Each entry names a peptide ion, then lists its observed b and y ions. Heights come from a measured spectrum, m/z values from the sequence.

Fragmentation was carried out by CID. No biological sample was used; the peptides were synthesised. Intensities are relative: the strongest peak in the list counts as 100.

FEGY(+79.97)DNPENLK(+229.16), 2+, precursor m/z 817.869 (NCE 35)
334.140 3 b3
376.276 54 y1
415.253 2 y5²⁺
472.274 2 y6²⁺
489.360 25 y2
529.788 8 y7²⁺
577.169 9 b4
603.403 23 y3
651.302 1 y8²⁺
679.813 21 y9²⁺
692.196 26 b5
732.445 12 y4
744.334 6 y10²⁺
806.239 9 b6
829.498 100 y5
903.292 3 b7
943.541 35 y6
1032.335 8 b8
1058.568 17 y7
1146.378 7 b9
1259.462 21 b10
1301.598 1 y8
1358.619 3 y9

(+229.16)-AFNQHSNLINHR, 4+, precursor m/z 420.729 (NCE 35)
175.119 5 y1
213.614 1 y3²⁺
270.156 1 y4²⁺
301.207 1 b1
312.178 5 y2
330.846 2 y8³⁺
373.532 1 y9³⁺
411.546 3 y10³⁺
414.222 4 b5²⁺
426.221 25 y3
427.236 9 y7²⁺
448.276 4 b2
457.738 3 b6²⁺
495.765 8 y8²⁺
502.599 2 b11³⁺
514.759 32 b7²⁺
539.305 4 y4
562.319 11 b3
571.301 100 b8²⁺
627.843 5 b9²⁺
684.865 2 b10²⁺
690.377 2 b4

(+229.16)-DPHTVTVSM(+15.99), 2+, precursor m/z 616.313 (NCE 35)
253.085 55 y2
340.682 7 b4²⁺
345.197 100 b1
352.154 11 y3
390.216 18 b5²⁺
440.740 34 b6²⁺
442.250 2 b2
453.201 36 y4
490.274 15 b7²⁺
533.790 84 b8²⁺
552.270 22 y5
579.309 15 b3
653.317 6 y6
680.357 9 b4
779.425 67 b5
880.473 25 b6
887.429 58 y8
979.541 59 b7
1066.573 7 b8

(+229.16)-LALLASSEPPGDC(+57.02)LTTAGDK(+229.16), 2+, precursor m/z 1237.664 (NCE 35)
376.276 4 y1
414.291 8 b2
527.375 16 b3
548.324 4 y3
619.361 3 y4
640.460 21 b4
711.497 21 b5
720.409 3 y5
730.866 3 y12²⁺
798.529 15 b6
821.457 4 y6
885.561 7 b7
934.541 2 y7
1014.603 57 b8
1094.571 20 y8
1111.656 5 b9
1209.598 2 y9
1266.620 10 y10
1363.672 9 y11
1380.757 7 b12
1460.725 100 y12
1589.768 4 y13
1653.872 1 b14
1676.800 6 y14
1763.832 9 y15
1834.869 7 y16
1927.004 1 b17
1947.953 3 y17

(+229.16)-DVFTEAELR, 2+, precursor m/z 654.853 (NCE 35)
288.203 59 y2
345.197 22 b1
444.266 12 b2
488.283 31 y4
591.334 14 b3
617.325 4 y5
692.382 10 b4
718.373 9 y6
821.424 43 b5
865.441 20 y7
892.461 25 b6
964.510 23 y8
1021.504 100 b7
1134.588 13 b8

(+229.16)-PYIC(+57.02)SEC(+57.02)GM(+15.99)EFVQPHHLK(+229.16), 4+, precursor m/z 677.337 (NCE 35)
313.713 3 y3²⁺
330.201 1 y6³⁺
376.276 15 y1
412.247 1 y8³⁺
430.769 37 y5²⁺
489.360 10 y2
490.286 28 b2
494.798 14 y6²⁺
504.273 13 y10³⁺
523.280 15 y11³⁺
544.332 31 y7²⁺
576.623 100 y12³⁺
603.370 42 b3
617.867 79 y8²⁺
626.419 12 y3
682.388 22 y9²⁺
701.992 12 y15³⁺
739.687 4 y16³⁺
739.995 2 b16³⁺
755.906 29 y10²⁺
763.401 35 b4
777.690 5 b17³⁺
784.416 98 y11²⁺
794.041 3 y17³⁺
850.433 16 b5
860.530 17 y5
864.432 71 y12²⁺
928.953 14 y13²⁺
979.476 38 b6
988.589 1 y6
1040.960 1 b15²⁺
1052.484 1 y15²⁺
1139.506 12 b7
1196.528 7 b8
1343.563 1 b9

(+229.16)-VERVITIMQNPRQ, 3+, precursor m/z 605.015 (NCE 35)
307.695 21 b3²⁺
329.239 5 b1
357.229 5 b4²⁺
400.230 21 y3
413.771 5 b5²⁺
458.281 13 b2
464.295 13 b6²⁺
514.273 15 y4
520.837 15 b7²⁺
550.798 26 y9²⁺
586.357 18 b8²⁺
614.382 5 b3
642.332 23 y5
650.386 49 b9²⁺
678.382 18 y11²⁺
707.408 100 b10²⁺
713.451 3 b4
742.904 8 y12²⁺
755.934 15 b11²⁺
773.372 31 y6
826.535 5 b5
833.985 10 b12²⁺
886.456 13 y7
927.582 3 b6
987.504 13 y8
1040.667 3 b7
1100.588 5 y9
1199.656 3 y10

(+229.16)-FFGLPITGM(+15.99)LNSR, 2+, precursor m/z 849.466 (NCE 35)
377.239 33 b1
524.307 17 b2
581.328 33 b3
694.413 100 b4
1004.519 83 y9
1005.597 33 b7
1321.693 33 y12

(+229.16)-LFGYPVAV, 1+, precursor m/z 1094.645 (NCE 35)
343.254 11 b1
385.245 3 y4
490.323 21 b2
547.344 46 b3
548.308 44 y5
710.407 100 b4
752.398 4 y7
807.460 5 b5
906.529 19 b6
977.566 13 b7

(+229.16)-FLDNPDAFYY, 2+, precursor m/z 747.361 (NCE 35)
345.145 39 y2
492.213 11 y3
719.393 13 b4
775.330 6 y6
931.472 4 b6
1002.509 39 b7
1149.578 100 b8

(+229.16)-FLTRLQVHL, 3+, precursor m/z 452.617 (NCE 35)
132.102 1 y1
248.648 3 y4²⁺
269.161 6 y2
305.190 1 y5²⁺
368.229 4 y3
374.239 8 b4²⁺
377.239 4 b1
383.240 1 y6²⁺
430.781 14 b5²⁺
433.764 16 y7²⁺
490.323 2 b2
494.811 24 b6²⁺
496.288 2 y4
544.345 67 b7²⁺
591.370 2 b3
609.372 2 y5
612.874 100 b8²⁺
747.471 2 b4

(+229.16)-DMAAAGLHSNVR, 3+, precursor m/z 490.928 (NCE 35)
175.119 6 y1
274.187 4 y2
306.664 79 y5²⁺
345.197 27 b1
363.206 14 y6²⁺
388.230 13 y3
391.717 30 y7²⁺
427.236 22 y8²⁺
462.754 5 y9²⁺
475.262 100 y4
476.238 31 b2
498.760 9 b8²⁺
542.276 11 b9²⁺
547.275 18 b3
563.793 5 y11²⁺
599.298 6 b10²⁺
612.321 100 y5
618.312 44 b4
648.832 13 b11²⁺
689.349 21 b5
725.405 6 y6
746.370 79 b6
782.427 16 y7
853.464 4 y8
859.455 56 b7